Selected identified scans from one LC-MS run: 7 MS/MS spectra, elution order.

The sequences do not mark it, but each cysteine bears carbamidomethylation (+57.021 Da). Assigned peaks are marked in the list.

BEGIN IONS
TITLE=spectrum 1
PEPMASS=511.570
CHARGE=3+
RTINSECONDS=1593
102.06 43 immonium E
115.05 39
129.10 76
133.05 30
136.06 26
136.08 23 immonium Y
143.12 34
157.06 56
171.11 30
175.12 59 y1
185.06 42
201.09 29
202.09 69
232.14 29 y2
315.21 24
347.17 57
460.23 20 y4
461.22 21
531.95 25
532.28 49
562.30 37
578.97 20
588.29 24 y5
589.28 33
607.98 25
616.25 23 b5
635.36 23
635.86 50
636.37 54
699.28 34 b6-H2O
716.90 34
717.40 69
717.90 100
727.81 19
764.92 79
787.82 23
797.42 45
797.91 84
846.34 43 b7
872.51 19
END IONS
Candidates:
1. HEGYETEVQNNGR, secure, 99%
Share of listed intensity explained: 18%; Bonds covered: 6 of 12; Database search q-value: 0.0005; Neutral mass: 1531.688 Da

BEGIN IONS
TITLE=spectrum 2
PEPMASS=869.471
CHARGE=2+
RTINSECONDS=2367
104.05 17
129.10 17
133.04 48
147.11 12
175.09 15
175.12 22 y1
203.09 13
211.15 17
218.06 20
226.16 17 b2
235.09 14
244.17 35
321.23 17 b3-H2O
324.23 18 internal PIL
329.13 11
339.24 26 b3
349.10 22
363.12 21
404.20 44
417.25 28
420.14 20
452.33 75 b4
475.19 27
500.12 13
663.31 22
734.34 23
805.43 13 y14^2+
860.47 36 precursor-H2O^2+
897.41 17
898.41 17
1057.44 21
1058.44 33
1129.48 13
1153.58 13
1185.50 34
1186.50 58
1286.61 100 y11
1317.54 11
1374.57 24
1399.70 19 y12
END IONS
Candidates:
1. KPILPSEAELEQNNR, probable, 90%
Share of listed intensity explained: 34%; Bonds covered: 5 of 14; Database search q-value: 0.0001; Neutral mass: 1736.927 Da
Likely also present: MACGMGACYACVCPK (2+, m/z 868.34): y1 (147.11); b2 (203.09); y2 (244.17); b3 (363.12); y3 (404.20); b4 (420.14); y5 (663.31); y6 (734.34); y7 (897.41); y8 (1057.44); y10 (1185.50)

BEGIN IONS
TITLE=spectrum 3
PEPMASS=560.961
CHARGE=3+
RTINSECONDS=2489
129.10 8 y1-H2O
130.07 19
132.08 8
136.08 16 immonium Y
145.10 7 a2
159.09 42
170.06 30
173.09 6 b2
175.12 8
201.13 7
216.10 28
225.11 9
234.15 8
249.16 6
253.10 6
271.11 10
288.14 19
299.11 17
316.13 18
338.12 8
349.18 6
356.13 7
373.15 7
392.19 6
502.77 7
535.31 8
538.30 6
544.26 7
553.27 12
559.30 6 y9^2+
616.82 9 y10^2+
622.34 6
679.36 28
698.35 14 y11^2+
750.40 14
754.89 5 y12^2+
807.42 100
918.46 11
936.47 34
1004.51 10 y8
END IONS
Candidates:
1. ATLYDISDEEQLRK, probable, 90%
Share of listed intensity explained: 14%; Bonds covered: 5 of 13; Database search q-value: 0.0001; Protein match: Shikimate dehydrogenase (NADP(+)) (aroE, A0A7Z8G3W0); Location: 181-194; Protein's organism: Carnobacterium divergens; Neutral mass: 1679.861 Da
Likely also present: WEGAGSFNVR (2+, m/z 561.78): y1 (175.12); b2 (316.13); b3 (373.15); y4 (535.31); y5 (622.34); y6 (679.36); y7 (750.40); y8 (807.42); y9 (936.47)

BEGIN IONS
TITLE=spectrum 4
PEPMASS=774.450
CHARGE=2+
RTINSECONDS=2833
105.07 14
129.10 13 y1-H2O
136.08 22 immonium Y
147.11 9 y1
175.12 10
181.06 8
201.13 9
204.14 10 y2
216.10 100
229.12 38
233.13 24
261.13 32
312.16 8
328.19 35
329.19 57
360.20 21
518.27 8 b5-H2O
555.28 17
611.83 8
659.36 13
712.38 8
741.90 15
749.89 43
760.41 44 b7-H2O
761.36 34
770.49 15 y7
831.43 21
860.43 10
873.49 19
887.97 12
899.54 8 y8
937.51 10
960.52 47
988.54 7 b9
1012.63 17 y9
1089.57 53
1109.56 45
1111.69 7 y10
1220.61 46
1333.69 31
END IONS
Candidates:
1. TAYTVIEPIKIDGK, probable, 90%
Share of listed intensity explained: 17%; Bonds covered: 7 of 13; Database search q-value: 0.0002; Protein match: Signal transduction histidine-protein kinase ArlS (CKN69_12550, A0A5F0MTM7); Location: 100-113; Protein's organism: Carnobacterium divergens; Neutral mass: 1546.885 Da
Likely also present: SQLMESITNEQLR (2+, m/z 774.90): y1 (175.12); b2 (216.10); b3 (329.19); y5 (659.36); y7 (873.49); y8 (960.52); y9 (1089.57); y10 (1220.61); y11 (1333.69)

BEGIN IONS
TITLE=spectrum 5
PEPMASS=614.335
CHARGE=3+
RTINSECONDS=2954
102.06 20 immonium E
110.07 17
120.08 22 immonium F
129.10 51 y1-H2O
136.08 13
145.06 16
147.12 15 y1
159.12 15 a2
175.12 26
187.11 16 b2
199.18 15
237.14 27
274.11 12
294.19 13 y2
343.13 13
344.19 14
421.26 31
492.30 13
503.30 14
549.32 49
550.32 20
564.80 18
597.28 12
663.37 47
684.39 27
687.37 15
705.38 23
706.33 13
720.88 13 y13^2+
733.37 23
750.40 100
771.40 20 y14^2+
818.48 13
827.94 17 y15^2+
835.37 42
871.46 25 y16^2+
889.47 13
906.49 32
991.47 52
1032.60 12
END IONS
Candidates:
1. VSLTTEGDKTDLTSVFK, probable, 90%
Share of listed intensity explained: 24%; Bonds covered: 6 of 16; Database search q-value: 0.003; Protein match: ABC transporter permease (CKN69_01445, A0A7Z8G6W0); Location: 148-164; Protein's organism: Carnobacterium divergens; Neutral mass: 1839.983 Da
Likely also present: KWFEDEVGVSNGAFVR (3+, m/z 613.98): y1 (175.12); y3 (421.26); y4 (492.30); y5 (549.32); y6 (663.37); b5 (706.33); y7 (750.40); b6 (835.37); y9 (906.49)

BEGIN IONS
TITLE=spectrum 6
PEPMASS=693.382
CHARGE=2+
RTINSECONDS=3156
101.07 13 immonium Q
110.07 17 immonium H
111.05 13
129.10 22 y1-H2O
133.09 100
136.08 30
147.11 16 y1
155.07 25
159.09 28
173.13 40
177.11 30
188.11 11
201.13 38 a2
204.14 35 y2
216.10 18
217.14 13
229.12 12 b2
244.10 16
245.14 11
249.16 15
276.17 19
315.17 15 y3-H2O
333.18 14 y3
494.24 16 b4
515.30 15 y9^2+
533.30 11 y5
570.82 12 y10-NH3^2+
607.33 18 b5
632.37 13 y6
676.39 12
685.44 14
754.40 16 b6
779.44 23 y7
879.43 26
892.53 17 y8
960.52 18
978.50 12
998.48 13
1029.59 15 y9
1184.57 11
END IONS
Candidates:
1. DIQHLFVTVEGK, secure, 99%
Share of listed intensity explained: 42%; Bonds covered: 9 of 11; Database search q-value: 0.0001; Neutral mass: 1384.749 Da

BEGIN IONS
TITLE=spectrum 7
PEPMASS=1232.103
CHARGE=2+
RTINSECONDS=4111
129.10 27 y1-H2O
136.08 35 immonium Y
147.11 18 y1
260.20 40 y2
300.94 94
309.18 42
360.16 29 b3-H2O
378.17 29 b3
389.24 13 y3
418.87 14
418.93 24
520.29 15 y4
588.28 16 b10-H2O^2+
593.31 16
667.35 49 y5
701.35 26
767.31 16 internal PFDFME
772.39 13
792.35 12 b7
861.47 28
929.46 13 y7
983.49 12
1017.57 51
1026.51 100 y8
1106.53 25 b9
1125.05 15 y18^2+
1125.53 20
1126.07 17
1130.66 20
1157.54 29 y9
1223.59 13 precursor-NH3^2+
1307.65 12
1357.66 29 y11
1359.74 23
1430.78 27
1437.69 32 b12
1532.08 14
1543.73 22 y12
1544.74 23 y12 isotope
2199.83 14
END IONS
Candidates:
1. VDYLDGEKWSLMPFDFMELK, secure, 99%
Share of listed intensity explained: 56%; Bonds covered: 13 of 19; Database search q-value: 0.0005; Protein match: Alpha,alpha-phosphotrehalase (treC, A0A7Z8D0K5); Location: 280-299; Protein's organism: Carnobacterium divergens; Neutral mass: 2462.191 Da

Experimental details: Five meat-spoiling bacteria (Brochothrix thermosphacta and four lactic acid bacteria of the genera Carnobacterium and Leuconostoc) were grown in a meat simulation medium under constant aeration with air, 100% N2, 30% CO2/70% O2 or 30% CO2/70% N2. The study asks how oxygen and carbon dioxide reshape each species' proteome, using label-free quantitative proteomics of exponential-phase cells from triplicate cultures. Proteins were subjected to digestion with trypsin. Data were collected with HCD fragmentation on Q Exactive HF-X.